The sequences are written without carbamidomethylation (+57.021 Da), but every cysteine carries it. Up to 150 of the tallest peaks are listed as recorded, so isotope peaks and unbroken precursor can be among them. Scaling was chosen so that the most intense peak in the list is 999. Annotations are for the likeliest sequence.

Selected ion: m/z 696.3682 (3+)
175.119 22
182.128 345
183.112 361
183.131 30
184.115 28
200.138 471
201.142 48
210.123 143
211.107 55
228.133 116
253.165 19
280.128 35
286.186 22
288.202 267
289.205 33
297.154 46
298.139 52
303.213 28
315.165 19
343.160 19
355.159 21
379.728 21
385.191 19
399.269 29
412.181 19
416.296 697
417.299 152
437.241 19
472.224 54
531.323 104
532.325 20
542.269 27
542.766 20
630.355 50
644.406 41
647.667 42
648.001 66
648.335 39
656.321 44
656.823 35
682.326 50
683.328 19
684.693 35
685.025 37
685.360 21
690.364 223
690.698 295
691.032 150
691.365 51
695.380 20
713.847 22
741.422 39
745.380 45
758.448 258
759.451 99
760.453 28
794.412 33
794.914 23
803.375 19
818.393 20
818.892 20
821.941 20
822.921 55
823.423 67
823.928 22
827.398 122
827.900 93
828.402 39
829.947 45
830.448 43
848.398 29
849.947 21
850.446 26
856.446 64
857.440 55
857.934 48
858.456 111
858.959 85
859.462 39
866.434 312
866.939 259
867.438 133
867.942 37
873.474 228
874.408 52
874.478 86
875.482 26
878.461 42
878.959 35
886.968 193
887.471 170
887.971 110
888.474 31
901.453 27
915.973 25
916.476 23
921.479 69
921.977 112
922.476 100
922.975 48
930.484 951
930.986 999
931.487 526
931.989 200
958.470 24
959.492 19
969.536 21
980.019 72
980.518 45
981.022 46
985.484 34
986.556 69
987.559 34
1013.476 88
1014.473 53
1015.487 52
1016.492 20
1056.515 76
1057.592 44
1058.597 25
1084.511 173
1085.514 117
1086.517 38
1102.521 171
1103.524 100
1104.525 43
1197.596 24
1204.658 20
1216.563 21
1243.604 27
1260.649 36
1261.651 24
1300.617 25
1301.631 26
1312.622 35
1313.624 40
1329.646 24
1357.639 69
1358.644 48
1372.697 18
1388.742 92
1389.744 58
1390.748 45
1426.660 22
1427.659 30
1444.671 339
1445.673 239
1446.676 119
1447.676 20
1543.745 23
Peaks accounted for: 303.213 y2 +RK, 416.296 y3 +I, 531.323 y4 +D, 644.406 y5 +L, 758.448 y6 +N, 379.728 y6²⁺, 873.474 y7 +D, 437.241 y7²⁺, 986.556 y8 +I, 1057.592 y9 +A, 1204.658 y10 +F, 1388.742 y12 +PS, 829.947 y15²⁺ +GGR, 858.456 y16²⁺ +G, 886.968 y17²⁺ +G, 930.484 y18²⁺ +S, 980.019 y19²⁺ +V, 228.133 b2 +QV, 315.165 b3 +S, 1329.646 b14, 286.186 y2-NH3, 399.269 y3-NH3, 741.422 y6-NH3, 856.446 y7-NH3, 969.536 y8-NH3, 849.947 y16-NH3²⁺, 878.461 y17-NH3²⁺, 921.479 y18-H2O²⁺, 921.977 y18-NH3²⁺, 210.123 b2-H2O, 211.107 b2-NH3, 297.154 b3-H2O, 298.139 b3-NH3, 355.159 b4-NH3, 412.181 b5-NH3, 682.326 b8-NH3, 1013.476 b11-NH3, 1084.511 b12-NH3, 542.269 b12-H2O²⁺, 1197.596 b13-NH3, 1312.622 b14-NH3, 656.321 b14-H2O²⁺, 1426.660 b15-NH3, 827.398 b17-H2O²⁺, 200.138 a2, 690.364 p-H2O³⁺, 343.160 int. IDN, 201.142 a2 isotope, 417.299 y3 isotope, 532.325 y4 isotope, 542.766 b12-H2O²⁺ isotope, 656.823 b14-H2O²⁺ isotope, 683.328 b8-NH3 isotope, 690.698 p-H2O³⁺ isotope, 691.032 p-H2O³⁺ 2nd isotope, 691.365 p-H2O³⁺ 3rd isotope, 759.451 y6 isotope, 760.453 y6 2nd isotope, 827.900 b17-H2O²⁺ isotope, 828.402 b17-H2O²⁺ 2nd isotope, 830.448 y15²⁺ isotope, 850.446 y16-NH3²⁺ isotope, 858.959 y16²⁺ isotope, 859.462 y16²⁺ 2nd isotope, 874.478 y7 isotope, 875.482 y7 2nd isotope, 878.959 y17-NH3²⁺ isotope, 887.471 y17²⁺ isotope, 887.971 y17²⁺ 2nd isotope, 888.474 y17²⁺ 3rd isotope, 922.476 y18-NH3²⁺ isotope, 922.975 y18-NH3²⁺ 2nd isotope, 930.986 y18²⁺ isotope, 931.487 y18²⁺ 2nd isotope, 931.989 y18²⁺ 3rd isotope, 980.518 y19²⁺ isotope, 981.022 y19²⁺ 2nd isotope, 987.559 y8 isotope, 1014.473 b11-NH3 isotope, 1058.597 y9 isotope, 1085.514 b12-NH3 isotope, 1086.517 b12-NH3 2nd isotope, 1313.624 b14-NH3 isotope, 1389.744 y12 isotope, 1390.748 y12 2nd isotope, 1427.659 b15-NH3 isotope
Assignment: QVSGGGGRPSFAIDNLDIRK [0.99]
PTMs: none; Intensity explained: 68%; Bonds covered: 15 of 19; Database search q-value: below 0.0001; From protein: Endonuclease/exonuclease/phosphatase (Fjoh_0074, A5FNW0); Taxon: Flavobacterium johnsoniae; Observed mass: 2086.083 Da

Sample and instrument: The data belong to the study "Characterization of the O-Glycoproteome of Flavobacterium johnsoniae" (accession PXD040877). The sample derives from Flavobacterium johnsoniae UW101. Recorded for this sample: strain: UW101; material: soluble fraction; extract: SDS-PAGE gel bands, trypsin digest. The digesting enzyme was trypsin. Acquired on Orbitrap Fusion Lumos.